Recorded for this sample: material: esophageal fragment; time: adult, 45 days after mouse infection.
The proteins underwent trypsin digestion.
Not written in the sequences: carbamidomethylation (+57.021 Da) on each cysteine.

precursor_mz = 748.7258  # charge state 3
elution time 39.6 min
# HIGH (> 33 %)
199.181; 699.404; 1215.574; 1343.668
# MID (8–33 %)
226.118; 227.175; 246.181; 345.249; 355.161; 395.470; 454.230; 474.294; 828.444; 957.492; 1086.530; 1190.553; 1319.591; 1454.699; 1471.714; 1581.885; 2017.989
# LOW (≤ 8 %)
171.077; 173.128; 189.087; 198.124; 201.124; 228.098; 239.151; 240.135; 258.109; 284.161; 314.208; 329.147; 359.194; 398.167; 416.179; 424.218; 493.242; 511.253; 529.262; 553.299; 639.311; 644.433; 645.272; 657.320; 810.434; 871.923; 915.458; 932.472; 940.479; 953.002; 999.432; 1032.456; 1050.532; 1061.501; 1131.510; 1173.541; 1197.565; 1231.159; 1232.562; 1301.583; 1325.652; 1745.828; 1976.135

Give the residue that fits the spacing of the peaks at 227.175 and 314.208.
The observed gap, 87.033, agrees with the residue mass of serine (S), 87.032.

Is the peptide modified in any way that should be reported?
No modifications to list.

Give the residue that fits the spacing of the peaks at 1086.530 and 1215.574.
Delta = 129.044; match: glutamate (E) (residue mass 129.043).

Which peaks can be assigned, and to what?
y2 +VK 246.181, y3 +V 345.249, y3++ 173.128, y4 +E 474.294, y6 +PQ 699.404, y7 +E 828.444, y8 +E 957.492, y9 +E 1086.530, y10 +E 1215.574, y11 +K 1343.668, y12 +Q 1471.714, y16++ 915.458, y18 +ST 2017.989, b2 +II 227.175, b3 +S 314.208, y7-H2O 810.434, y10-H2O 1197.565, y11-H2O 1325.652, y12-NH3 1454.699, a2 199.181, int. ST-H2O 171.077, int. ST 189.087, int. PQ-CO 198.124, int. IS 201.124, int. PQ 226.118, int. QE 258.109, int. EPQ 355.161, int. ISTG 359.194, int. PQEV 454.230, int. PQEVV 553.299

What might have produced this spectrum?
IISTGTSLQKEEEEPQEVVK, 99%

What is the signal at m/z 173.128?
m/z 173.128 is labelled y3++, which refers to the last 3 residues (VVK), charge 2+.

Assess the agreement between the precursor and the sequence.
m/z (calc) = 748.7250; error = +1.0 ppm.